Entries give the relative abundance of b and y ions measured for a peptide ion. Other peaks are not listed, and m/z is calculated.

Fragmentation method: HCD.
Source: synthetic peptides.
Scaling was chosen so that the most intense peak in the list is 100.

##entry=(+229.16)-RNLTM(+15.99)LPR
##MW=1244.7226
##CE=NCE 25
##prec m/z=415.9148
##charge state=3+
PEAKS
136.589 [3.0] y2(2+)
175.119 [66.0] y1
193.132 [7.0] y3(2+)
193.639 [54.0] b1(2+)
250.661 [100.0] b2(2+)
266.649 [8.0] y4(2+)
307.203 [23.0] b3(2+)
317.173 [22.0] y5(2+)
357.727 [35.0] b4(2+)
373.715 [4.0] y6(2+)
385.256 [72.0] y3
386.271 [18.0] b1
431.244 [68.0] b5(2+)
487.786 [93.0] b6(2+)
532.291 [60.0] y4
536.313 [14.0] b7(2+)
633.339 [31.0] y5
746.423 [10.0] y6
860.466 [4.0] y7
861.481 [4.0] b5
974.565 [3.0] b6

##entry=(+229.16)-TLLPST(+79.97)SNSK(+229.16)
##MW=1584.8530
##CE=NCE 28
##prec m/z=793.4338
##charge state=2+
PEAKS
331.218 [15.0] b1
376.276 [12.0] y1
444.302 [43.0] b2
463.308 [3.0] y2
515.244 [4.0] y7(2+)
557.386 [100.0] b3
571.786 [2.0] y8(2+)
577.351 [5.0] y3
664.383 [37.0] y4
741.471 [3.0] b5
1029.482 [32.0] y7
1142.566 [4.0] y8

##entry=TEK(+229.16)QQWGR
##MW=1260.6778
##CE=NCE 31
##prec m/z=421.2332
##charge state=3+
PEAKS
175.119 [38.0] y1
231.098 [34.0] b2
232.140 [29.0] y2
294.681 [10.0] b3(2+)
358.711 [4.0] b4(2+)
418.220 [67.0] y3
422.740 [2.0] b5(2+)
516.301 [100.0] y6(2+)
546.278 [37.0] y4
580.822 [18.0] y7(2+)
588.355 [21.0] b3
674.337 [24.0] y5
716.414 [5.0] b4
844.473 [2.0] b5

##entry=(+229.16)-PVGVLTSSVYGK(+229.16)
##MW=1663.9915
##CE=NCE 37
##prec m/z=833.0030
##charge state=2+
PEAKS
327.223 [7.0] b1
376.276 [46.5] y1
426.291 [67.4] b2
433.297 [74.4] y2
483.313 [93.0] b3
582.381 [100.0] b4
596.361 [81.4] y3
695.465 [67.4] b5
782.461 [27.9] y5
796.513 [32.6] b6
869.493 [41.9] y6
883.545 [16.3] b7
970.541 [67.4] y7
1069.646 [14.0] b9
1083.625 [39.5] y8
1182.693 [9.3] y9
1232.709 [9.3] b10
1239.715 [25.6] y10
1289.730 [4.7] b11
1338.783 [7.0] y11

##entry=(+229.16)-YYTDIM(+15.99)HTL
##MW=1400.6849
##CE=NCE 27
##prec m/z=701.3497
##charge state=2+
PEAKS
233.150 [8.0] y2
370.208 [33.0] y3
393.234 [5.0] b1
517.244 [10.0] y4
556.297 [4.0] b2
585.279 [58.0] b7(2+)
630.328 [10.0] y5
635.802 [100.0] b8(2+)
657.345 [2.0] b3
772.371 [41.0] b4
885.456 [23.0] b5
1032.491 [43.0] b6
1169.550 [2.0] b7

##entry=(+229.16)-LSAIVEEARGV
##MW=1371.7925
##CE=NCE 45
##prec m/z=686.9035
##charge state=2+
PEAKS
118.086 [4.0] y1
175.108 [10.0] y2
331.209 [14.0] y3
343.254 [51.0] b1
402.246 [81.0] y4
430.286 [55.0] b2
472.264 [2.0] y9(2+)
501.323 [100.0] b3
531.289 [25.0] y5
599.853 [3.0] b9(2+)
614.407 [98.0] b4
660.331 [10.0] y6
713.476 [38.0] b5
759.400 [9.0] y7
842.518 [27.0] b6
872.484 [6.0] y8
943.521 [8.0] y9
971.561 [11.0] b7
1030.553 [22.0] y10
1042.598 [4.0] b8

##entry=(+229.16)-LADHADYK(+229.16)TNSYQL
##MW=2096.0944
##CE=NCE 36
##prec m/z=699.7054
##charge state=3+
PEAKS
132.102 [5.0] y1
260.160 [6.0] y2
333.692 [77.0] b4(2+)
343.254 [9.0] b1
369.211 [25.0] b5(2+)
414.291 [7.0] b2
423.224 [2.0] y3
426.724 [77.0] b6(2+)
508.256 [8.0] b7(2+)
529.318 [100.0] b3
666.377 [16.0] b4
686.885 [23.0] b8(2+)
737.414 [13.0] b5
794.430 [20.0] b10(2+)
837.946 [15.0] b11(2+)
852.441 [13.0] b6
919.478 [6.0] b12(2+)
983.507 [1.0] b13(2+)
1015.505 [3.0] b7
1082.604 [3.0] y7
1245.668 [3.0] y8
1360.695 [1.0] y9

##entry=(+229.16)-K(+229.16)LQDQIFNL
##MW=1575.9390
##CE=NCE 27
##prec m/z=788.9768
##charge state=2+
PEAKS
246.145 [11.0] y2
393.213 [9.0] y3
472.302 [61.0] b4(2+)
506.297 [1.0] y4
536.332 [41.0] b5(2+)
587.428 [6.0] b1
592.874 [100.0] b6(2+)
634.356 [5.0] y5
666.408 [91.0] b7(2+)
700.512 [3.0] b2
723.429 [82.0] b8(2+)
828.571 [3.0] b3
943.598 [7.0] b4
1071.656 [5.0] b5
1184.740 [8.0] b6
1331.809 [3.0] b7

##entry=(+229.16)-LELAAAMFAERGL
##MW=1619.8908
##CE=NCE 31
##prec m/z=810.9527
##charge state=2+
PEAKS
343.254 [72.0] b1
345.224 [36.0] y3
472.297 [86.0] b2
474.267 [7.0] y4
545.304 [6.0] y5
585.381 [47.0] b3
656.418 [44.0] b4
692.373 [13.0] y6
716.895 [100.0] b11(2+)
727.455 [33.0] b5
745.405 [18.0] b12(2+)
798.492 [67.0] b6
823.413 [20.0] y7
894.450 [26.0] y8
929.533 [52.0] b7
965.487 [41.0] y9
1036.524 [54.0] y10
1076.601 [20.0] b8
1147.638 [13.0] b9
1149.609 [42.0] y11
1276.681 [17.0] b10
1278.651 [55.0] y12

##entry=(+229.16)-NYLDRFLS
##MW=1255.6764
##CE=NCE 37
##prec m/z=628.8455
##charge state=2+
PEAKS
219.134 [12.0] y2
344.213 [32.0] b1
446.248 [100.0] b5(2+)
507.276 [40.0] b2
519.782 [41.0] b6(2+)
522.303 [70.0] y4
576.324 [44.0] b7(2+)
637.330 [8.0] y5
735.387 [70.0] b4
750.414 [10.0] y6
913.478 [17.0] y7